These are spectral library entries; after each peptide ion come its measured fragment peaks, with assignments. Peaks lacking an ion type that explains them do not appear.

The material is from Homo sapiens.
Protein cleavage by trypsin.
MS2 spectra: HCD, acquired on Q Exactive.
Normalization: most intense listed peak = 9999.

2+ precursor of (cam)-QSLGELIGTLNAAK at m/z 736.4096
102.055 2205 (immonium E)
129.102 9999 (y1-H2O)
130.086 3706 (y1-NH3)
147.112 6141 (y1)
158.092 1876 (a1)
186.087 1426 (b1)
200.139 3260 (y2-H2O)
201.123 4702 (y2-NH3)
218.150 2651 (y2)
255.109 2030 (b2-H2O)
256.092 6839 (b2-NH3)
273.118 1902 (b2)
289.186 1888 (y3)
300.155 2973 (internal-LGE)
369.178 3636 (b3-NH3)
386.203 1802 (b3)
403.230 3168 (y4)
426.197 2970 (b4-NH3)
516.319 2254 (y5)
555.235 1988 (b5-NH3)
674.382 6920 (y7)
787.467 3482 (y8)
900.559 2507 (y9)
1086.615 3095 (y11)
Confidence: 0.85

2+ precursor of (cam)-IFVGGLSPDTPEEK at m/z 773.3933
120.081 2551 (immonium F)
129.102 2201 (y1-H2O)
130.086 609 (y1-NH3)
143.118 9999 (a1)
147.112 1565 (y1)
171.112 991 (b1)
214.118 3130 (internal-VGG)
215.119 577 (internal-VGG M+1)
258.144 775 (y2-H2O)
276.154 763 (y2)
290.186 6703 (a2)
318.181 3713 (b2)
502.250 3120 (y4)
603.295 1568 (y5)
815.377 1911 (y7)
902.407 950 (y8)
1044.527 614 (b10)
1129.535 1466 (y11)
1228.610 1191 (y12)
Confidence: 0.85

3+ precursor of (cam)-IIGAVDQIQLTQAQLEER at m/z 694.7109
143.118 9999 (a1)
171.112 2685 (b1)
175.119 6901 (y1)
228.134 2607 (internal-GAV)
242.150 3032 (internal-IGA)
256.202 8208 (a2)
284.196 2658 (b2)
304.161 2596 (y2)
341.219 3849 (b3)
343.162 2606 (internal-VDQ)
412.255 6858 (b4)
511.328 3033 (b5)
745.382 6367 (y6)
873.433 8238 (y7)
974.489 6527 (y8)
1087.575 4932 (y9)
1215.630 3405 (y10)
Confidence: 0.85

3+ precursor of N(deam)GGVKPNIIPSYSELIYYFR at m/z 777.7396
167.081 1825 (internal-PS-H2O)
175.119 3413 (y1)
183.148 1786 (internal-IP-CO)
185.092 3322 (internal-PS)
211.145 1581 (internal-IP)
212.103 1551 (internal-PN)
215.139 1422 (internal-EL-CO)
230.077 788 (b3)
243.134 1743 (internal-EL)
301.151 1915 (a4)
312.154 726 (internal-SEL-H2O)
325.186 2595 (internal-PNI)
329.144 1963 (b4)
330.167 2416 (internal-SEL)
453.281 2573 (internal-KPNI)
457.241 1815 (b5)
485.250 1699 (y3)
648.313 3774 (y4)
651.309 674 (b7-NH3)
668.333 3620 (b7)
753.427 767 (a8)
761.397 4318 (y5)
781.419 6840 (b8)
874.477 3476 (y6)
894.497 4233 (b9)
1003.517 1777 (y7)
1090.556 3393 (y8)
1253.621 829 (y9)
1340.645 1933 (y10)
1437.703 9999 (y11)
1439.723 3132 (b14-H2O)
Confidence: 0.95